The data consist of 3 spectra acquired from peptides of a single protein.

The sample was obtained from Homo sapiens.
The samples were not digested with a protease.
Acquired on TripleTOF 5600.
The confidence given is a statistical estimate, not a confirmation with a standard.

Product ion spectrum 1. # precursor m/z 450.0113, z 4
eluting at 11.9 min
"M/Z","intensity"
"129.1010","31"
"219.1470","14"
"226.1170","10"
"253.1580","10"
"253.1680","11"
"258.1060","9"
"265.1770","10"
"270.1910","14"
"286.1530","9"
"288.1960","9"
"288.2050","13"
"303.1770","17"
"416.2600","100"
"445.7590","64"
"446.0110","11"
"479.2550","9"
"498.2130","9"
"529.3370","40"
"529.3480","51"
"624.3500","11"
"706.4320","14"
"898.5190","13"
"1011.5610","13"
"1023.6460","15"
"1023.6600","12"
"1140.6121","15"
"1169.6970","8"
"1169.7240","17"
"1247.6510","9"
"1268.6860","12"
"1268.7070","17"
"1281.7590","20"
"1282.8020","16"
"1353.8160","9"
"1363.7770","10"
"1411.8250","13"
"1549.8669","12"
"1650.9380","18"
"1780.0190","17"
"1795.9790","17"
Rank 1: KEQEIERLNKLLRQ - confident
Matched peaks: 303.1770 [y(2)], 416.2600 [y(3)], 529.3480 [y(4)], 265.1770 [y(4)(2+)], 1169.7240 [y(9)], 1282.8020 [y(10)], 1411.8250 [y(11)], 706.4320 [y(11)(2+)], 1140.6121 [b(9)], 1268.6860 [b(10)], 1650.9380 [b(13)], 286.1530 [y(2)-NH3], 1023.6460 [y(8)-NH3], 498.2130 [b(4)-NH3], 1363.7770 [b(11)-H2O], 445.7590 [precursor-NH3(4+)], 258.1060 [internal EQ], 270.1910 [internal RL], 446.0110 [precursor-NH3(4+) isotope]

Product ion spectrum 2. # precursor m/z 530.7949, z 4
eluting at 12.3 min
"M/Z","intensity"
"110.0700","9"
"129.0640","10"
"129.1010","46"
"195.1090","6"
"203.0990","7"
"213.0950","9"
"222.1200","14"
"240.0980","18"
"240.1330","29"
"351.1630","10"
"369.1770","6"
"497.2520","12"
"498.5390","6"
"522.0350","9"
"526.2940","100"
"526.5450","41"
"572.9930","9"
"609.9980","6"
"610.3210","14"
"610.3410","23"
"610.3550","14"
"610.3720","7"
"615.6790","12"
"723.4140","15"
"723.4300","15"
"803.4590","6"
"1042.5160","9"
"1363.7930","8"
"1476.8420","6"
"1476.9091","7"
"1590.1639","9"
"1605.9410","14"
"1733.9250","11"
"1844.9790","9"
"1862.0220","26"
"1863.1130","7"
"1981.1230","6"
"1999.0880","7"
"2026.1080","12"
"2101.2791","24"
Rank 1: EKEQEIERLNKLLRQHG - confident
Matched peaks: 213.0950 [y(2)], 497.2520 [y(4)], 610.3410 [y(5)], 723.4300 [y(6)], 1363.7930 [y(11)], 1476.9091 [y(12)], 1605.9410 [y(13)], 803.4590 [y(13)(2+)], 1733.9250 [y(14)], 498.5390 [y(16)(4+)], 1042.5160 [b(8)], 1844.9790 [y(15)-H2O], 240.1330 [b(2)-H2O], 369.1770 [b(3)-H2O], 526.2940 [precursor-H2O(4+)], 526.5450 [precursor-NH3(4+)], 110.0700 [H immonium]

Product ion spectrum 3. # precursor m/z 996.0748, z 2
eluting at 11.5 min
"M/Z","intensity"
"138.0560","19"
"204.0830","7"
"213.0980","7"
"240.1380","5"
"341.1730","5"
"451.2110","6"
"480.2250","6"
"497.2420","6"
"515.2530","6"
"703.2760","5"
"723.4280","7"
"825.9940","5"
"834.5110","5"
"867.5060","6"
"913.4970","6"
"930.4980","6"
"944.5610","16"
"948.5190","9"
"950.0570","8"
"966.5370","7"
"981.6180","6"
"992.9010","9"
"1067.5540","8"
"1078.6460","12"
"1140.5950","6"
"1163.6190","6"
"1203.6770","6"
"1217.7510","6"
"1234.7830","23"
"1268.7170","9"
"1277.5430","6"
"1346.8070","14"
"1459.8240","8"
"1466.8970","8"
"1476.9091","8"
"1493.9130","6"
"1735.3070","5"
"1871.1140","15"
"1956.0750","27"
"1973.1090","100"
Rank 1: KEQEIERLNKLLRQHG - confident
Matched peaks: 213.0980 [y(2)], 341.1730 [y(3)], 497.2420 [y(4)], 723.4280 [y(6)], 1078.6460 [y(9)], 1234.7830 [y(10)], 1476.9091 [y(12)], 867.5060 [y(14)(2+)], 515.2530 [b(4)], 913.4970 [b(7)], 1140.5950 [b(9)], 1268.7170 [b(10)], 825.9940 [b(13)(2+)], 480.2250 [y(4)-NH3], 834.5110 [y(7)-NH3], 948.5190 [y(8)-NH3], 1217.7510 [y(10)-NH3], 1346.8070 [y(11)-NH3], 1459.8240 [y(12)-NH3], 240.1380 [b(2)-H2O], 950.0570 [b(15)-NH3(2+)]

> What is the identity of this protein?
Voltage-gated hydrogen channel 1 (HVCN1, Q96D96).

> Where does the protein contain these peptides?
EKEQEIERLNKLLRQHG (251-267), KEQEIERLNKLLRQ (252-265), KEQEIERLNKLLRQHG (252-267).

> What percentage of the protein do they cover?
The sequence coverage is 17 of 273 residues, equal to 6%.